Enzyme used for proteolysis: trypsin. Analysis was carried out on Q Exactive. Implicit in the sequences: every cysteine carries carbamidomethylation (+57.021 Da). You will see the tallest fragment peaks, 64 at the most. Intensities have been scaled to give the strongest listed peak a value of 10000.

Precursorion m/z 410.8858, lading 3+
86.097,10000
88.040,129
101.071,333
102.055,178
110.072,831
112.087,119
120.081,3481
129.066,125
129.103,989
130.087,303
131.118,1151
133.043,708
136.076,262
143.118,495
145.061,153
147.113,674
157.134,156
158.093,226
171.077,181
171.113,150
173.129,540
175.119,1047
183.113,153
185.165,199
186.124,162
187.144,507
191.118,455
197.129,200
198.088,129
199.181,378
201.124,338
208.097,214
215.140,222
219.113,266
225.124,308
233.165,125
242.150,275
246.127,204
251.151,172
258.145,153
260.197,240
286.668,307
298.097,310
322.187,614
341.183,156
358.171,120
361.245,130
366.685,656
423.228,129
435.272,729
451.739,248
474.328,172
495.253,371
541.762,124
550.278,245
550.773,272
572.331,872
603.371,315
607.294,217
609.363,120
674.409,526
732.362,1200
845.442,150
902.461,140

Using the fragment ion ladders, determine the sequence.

The neutral mass calculated from the precursor m/z 410.8858 and charge 3+ is 1229.636 Da.

y-ion ladder, read starting at the C-terminus, from H2O plus a proton (19.018):
y1 175.119: +156.101 = R
y2 322.187: +147.068 = F
y3 435.272: +113.085 = L/I
y4 572.331: +137.059 = H
y5 732.362: +160.031 = C(+57.02)
y6 845.442: +113.080 = L/I
y7 902.461: +57.019 = G
Delta (MH+ - last y): 328.18 = an unassigned stretch

From these steps alone: [328.18]GLCHLFR. L = Leu or Ile.

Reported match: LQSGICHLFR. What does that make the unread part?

The gap of 328.18 is LQS, calculated 328.175.
Its calculated mass is 1229.634 Da, and the precursor gives 1229.636.

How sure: confident
Interpreted peaks: immonium L/I (86.097) | immonium Q (101.071) | immonium H (110.072) | immonium R-NH3 (112.087) | immonium F (120.081) | immonium C(cam) (133.043) | internal-GI-CO (143.118) | internal-SG (145.061) | y1-NH3+ (158.093) | internal-GI (171.113) | y1+ (175.119) | b2-NH3+ (225.124) | b2+ (242.150) | internal-HL (251.151) | internal-SGI (258.145) | y4++ (286.668) | internal-CH (298.097) | y2+ (322.187) | y5-NH3++ (358.171) | y5++ (366.685) | y6++ (423.228) | y3+ (435.272) | y7++ (451.739) | y8++ (495.253) | y9-H2O++ (550.278) | y9-NH3++ (550.773) | y4+ (572.331) | y5+ (732.362) | y6+ (845.442) | y7+ (902.461)